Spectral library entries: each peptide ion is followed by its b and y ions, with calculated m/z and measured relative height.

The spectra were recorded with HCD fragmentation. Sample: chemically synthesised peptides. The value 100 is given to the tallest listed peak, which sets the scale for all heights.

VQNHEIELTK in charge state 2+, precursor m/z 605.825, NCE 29
147.113 | 51% (y1)
228.134 | 63% (b2)
248.160 | 61% (y2)
342.177 | 6% (b3)
361.245 | 27% (y3)
435.240 | 16% (y7++)
479.236 | 14% (b4)
490.287 | 18% (y4)
492.261 | 51% (y8++)
556.291 | 39% (y9++)
603.371 | 16% (y5)
608.279 | 29% (b5)
721.363 | 25% (b6)
732.414 | 27% (y6)
850.405 | 57% (b7)
869.473 | 43% (y7)
963.489 | 33% (b8)
983.516 | 100% (y8)
1064.537 | 8% (b9)

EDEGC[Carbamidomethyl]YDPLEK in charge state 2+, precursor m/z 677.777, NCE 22
147.113 | 26% (y1)
245.077 | 22% (b2)
276.155 | 19% (y2)
374.119 | 14% (b3)
389.239 | 3% (y3)
462.710 | 13% (y7++)
486.292 | 97% (y4)
491.221 | 11% (y8++)
555.742 | 20% (y9++)
591.172 | 8% (b5)
601.319 | 70% (y5)
613.256 | 6% (y10++)
754.235 | 5% (b6)
764.383 | 100% (y6)
869.262 | 17% (b7)
924.413 | 28% (y7)
981.435 | 55% (y8)
1079.399 | 4% (b9)
1110.477 | 17% (y9)
1208.441 | 6% (b10)
1225.504 | 2% (y10)

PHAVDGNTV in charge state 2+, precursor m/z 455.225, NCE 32
110.071 | 9% (immonium H)
118.086 | 34% (y1)
219.134 | 33% (y2)
235.119 | 100% (b2)
260.629 | 4% (b5++)
289.140 | 4% (b6++)
306.156 | 30% (b3)
346.162 | 5% (b7++)
396.685 | 4% (b8++)
405.224 | 33% (b4)
520.251 | 32% (b5)
577.273 | 29% (b6)
691.316 | 64% (b7)
792.363 | 11% (b8)

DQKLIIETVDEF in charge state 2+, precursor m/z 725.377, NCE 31
166.086 | 64% (y1)
244.093 | 36% (b2)
295.129 | 18% (y2)
356.224 | 3% (b6++)
372.188 | 23% (b3)
410.156 | 23% (y3)
420.745 | 8% (b7++)
471.269 | 10% (b8++)
485.272 | 79% (b4)
509.224 | 5% (y4)
578.316 | 8% (b10++)
598.356 | 100% (b5)
610.272 | 10% (y5)
711.440 | 58% (b6)
739.314 | 6% (y6)
840.483 | 36% (b7)
852.399 | 4% (y7)
941.530 | 27% (b8)
1040.599 | 15% (b9)
1155.626 | 29% (b10)
1284.668 | 10% (b11)

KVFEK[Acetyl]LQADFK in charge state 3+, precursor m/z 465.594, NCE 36
147.113 | 47% (y1)
228.171 | 5% (b2)
294.181 | 100% (y2)
375.239 | 12% (b3)
409.208 | 20% (y3)
480.245 | 31% (y4)
504.282 | 18% (b4)
608.304 | 21% (y5)
674.387 | 30% (b5)
721.388 | 14% (y6)
787.471 | 4% (b6)

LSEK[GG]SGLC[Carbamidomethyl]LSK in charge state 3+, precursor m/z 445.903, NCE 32
147.113 | 30% (y1)
201.123 | 21% (b2)
234.145 | 49% (y2)
254.133 | 6% (y4++)
330.172 | 7% (b5++)
347.229 | 25% (y3)
503.771 | 18% (y8++)
507.260 | 67% (y4)
611.808 | 8% (y10++)
620.344 | 18% (y5)
677.365 | 50% (y6)
716.357 | 9% (b6)
764.397 | 100% (y7)
1006.535 | 15% (y8)

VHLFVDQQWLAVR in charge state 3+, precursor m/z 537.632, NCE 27
175.119 | 11% (y1)
229.658 | 3% (y4++)
237.135 | 17% (b2)
274.187 | 12% (y2)
322.698 | 8% (y5++)
345.224 | 65% (y3)
350.219 | 19% (b3)
356.195 | 11% (b6++)
386.727 | 2% (y6++)
420.224 | 14% (b7++)
450.756 | 2% (y7++)
458.309 | 98% (y4)
484.253 | 7% (b8++)
497.287 | 28% (b4)
577.293 | 5% (b9++)
596.355 | 36% (b5)
644.388 | 100% (y5)
711.382 | 29% (b6)
756.410 | 3% (y12++)
772.446 | 21% (y6)
839.441 | 17% (b7)
900.505 | 2% (y7)
967.500 | 29% (b8)
1153.579 | 4% (b9)

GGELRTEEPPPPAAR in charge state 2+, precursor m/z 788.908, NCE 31
175.119 | 21% (y1)
244.093 | 7% (b3)
246.156 | 2% (y2)
357.177 | 2% (b4)
414.246 | 2% (y4)
436.709 | 1% (b8++)
485.235 | 13% (b9++)
511.299 | 6% (y5)
513.278 | 8% (b5)
533.762 | 15% (b10++)
582.288 | 8% (b11++)
608.352 | 7% (y6)
610.823 | 2% (y11++)
614.326 | 2% (b6)
630.815 | 2% (b12++)
666.333 | 2% (b13++)
667.365 | 75% (y12++)
701.852 | 2% (b14++)
705.404 | 100% (y7)
743.368 | 18% (b7)
760.397 | 1% (y14++)
834.447 | 13% (y8)
872.411 | 66% (b8)
963.489 | 4% (y9)
969.464 | 6% (b9)
1064.537 | 13% (y10)
1066.516 | 4% (b10)
1163.569 | 2% (b11)
1331.659 | 1% (b13)
1402.696 | 9% (b14)

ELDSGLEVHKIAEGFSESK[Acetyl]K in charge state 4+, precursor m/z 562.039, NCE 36
147.113 | 33% (y1)
243.134 | 13% (b2)
317.218 | 40% (y2)
384.200 | 3% (y6++)
404.250 | 70% (y3)
468.249 | 3% (y12+++)
502.214 | 3% (b5)
533.293 | 35% (y4)
600.988 | 3% (y16+++)
620.325 | 100% (y5)
629.999 | 2% (y17+++)
633.340 | 12% (y11++)
701.870 | 27% (y12++)
751.404 | 18% (y13++)
767.393 | 17% (y6)
815.925 | 14% (y14++)
824.415 | 41% (y7)
872.467 | 3% (y15++)
900.978 | 9% (y16++)
944.494 | 3% (y17++)
953.457 | 20% (y8)
1024.495 | 38% (y9)
1137.579 | 21% (y10)
1265.674 | 13% (y11)

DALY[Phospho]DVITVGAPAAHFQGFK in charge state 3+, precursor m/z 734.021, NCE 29
147.113 | 10% (y1)
187.071 | 19% (b2)
300.155 | 16% (b3)
501.761 | 66% (y9++)
537.280 | 6% (y10++)
543.185 | 12% (b4)
565.791 | 35% (y11++)
615.325 | 21% (y12++)
626.330 | 10% (y5)
658.212 | 15% (b5)
665.849 | 38% (y13++)
722.391 | 29% (y14++)
757.280 | 12% (b6)
763.389 | 16% (y6)
771.925 | 11% (y15++)
829.438 | 16% (y16++)
834.426 | 5% (y7)
870.365 | 5% (b7)
905.463 | 6% (y8)
950.953 | 16% (y17++)
1002.516 | 100% (y9)
1073.553 | 13% (y10)
1130.574 | 54% (y11)
1229.643 | 15% (y12)
1330.690 | 17% (y13)

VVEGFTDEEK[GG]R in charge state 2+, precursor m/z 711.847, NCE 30
175.119 | 12% (y1)
199.144 | 64% (b2)
328.187 | 10% (b3)
385.208 | 8% (b4)
417.257 | 16% (y2)
446.212 | 6% (y6++)
519.746 | 6% (y7++)
532.277 | 2% (b5)
546.299 | 15% (y3)
548.257 | 10% (y8++)
612.778 | 22% (y9++)
662.312 | 11% (y10++)
675.342 | 28% (y4)
748.351 | 1% (b7)
790.369 | 46% (y5)
891.417 | 87% (y6)
1038.485 | 28% (y7)
1095.506 | 85% (y8)
1224.549 | 100% (y9)
1323.618 | 4% (y10)

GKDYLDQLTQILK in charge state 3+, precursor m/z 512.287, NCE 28
147.113 | 18% (y1)
186.124 | 10% (b2)
260.197 | 14% (y2)
289.153 | 2% (b5++)
301.151 | 6% (b3)
301.697 | 8% (y5++)
346.666 | 9% (b6++)
358.239 | 4% (y6++)
373.281 | 10% (y3)
410.695 | 7% (b7++)
422.269 | 2% (y7++)
464.214 | 16% (b4)
467.237 | 2% (b8++)
479.782 | 1% (y8++)
501.340 | 16% (y4)
517.761 | 3% (b9++)
577.298 | 18% (b5)
581.791 | 1% (b10++)
602.387 | 100% (y5)
638.333 | 1% (b11++)
692.325 | 20% (b6)
715.471 | 43% (y6)
820.384 | 22% (b7)
843.530 | 6% (y7)
933.468 | 3% (b8)
958.557 | 3% (y8)
1162.574 | 2% (b10)

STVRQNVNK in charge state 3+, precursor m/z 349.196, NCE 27
147.113 | 15% (y1)
189.087 | 16% (b2)
261.156 | 18% (y2)
360.224 | 4% (y3)
379.717 | 18% (y6++)
429.251 | 100% (y7++)
444.257 | 2% (b4)
474.267 | 3% (y4)
479.775 | 45% (y8++)
572.315 | 2% (b5)
602.326 | 2% (y5)
686.358 | 4% (b6)
758.427 | 2% (y6)